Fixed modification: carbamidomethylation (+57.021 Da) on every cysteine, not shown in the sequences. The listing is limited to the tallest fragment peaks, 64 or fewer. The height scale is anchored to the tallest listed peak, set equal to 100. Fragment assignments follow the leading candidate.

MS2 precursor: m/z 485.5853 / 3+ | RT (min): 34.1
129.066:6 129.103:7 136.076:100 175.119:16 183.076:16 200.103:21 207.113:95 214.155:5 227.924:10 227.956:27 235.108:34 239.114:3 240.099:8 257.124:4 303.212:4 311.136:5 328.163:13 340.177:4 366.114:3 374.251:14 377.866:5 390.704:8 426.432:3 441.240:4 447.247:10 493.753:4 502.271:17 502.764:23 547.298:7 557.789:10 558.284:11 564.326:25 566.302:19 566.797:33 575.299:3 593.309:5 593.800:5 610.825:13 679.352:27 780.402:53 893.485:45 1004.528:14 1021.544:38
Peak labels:
  136.076 imm(Y)
  175.119 y1+
  200.103 internal AQ
  207.113 a2+
  235.108 b2+
  257.124 internal QQ
  303.212 y2+
  328.163 internal AQQ
  340.177 y5++
  374.251 y3+
  390.704 y6++
  447.247 y7++
  502.271 y8-H2O++
  502.764 y8-NH3++
  547.298 y4-NH3+
  564.326 y4+
  566.302 y9-H2O++
  566.797 y9-NH3++
  575.299 y9++
  610.825 y10++
  679.352 y5+
  780.402 y6+
  893.485 y7+
  1004.528 y8-NH3+
  1021.544 y8+
Top candidate: AYAQQLTDW[Trp->Kynurenin]AKR [0.90]
Matched intensity: 82%
Bonds covered: 10 of 11

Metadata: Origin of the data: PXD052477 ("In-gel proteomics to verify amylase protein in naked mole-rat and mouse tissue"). The study's record names Mus musculus and Heterocephalus glaber. The sample: extract: in-gel tryptic digest. Cleavage enzyme: trypsin. Instrument = Orbitrap Exploris 480; fragmentation = HCD.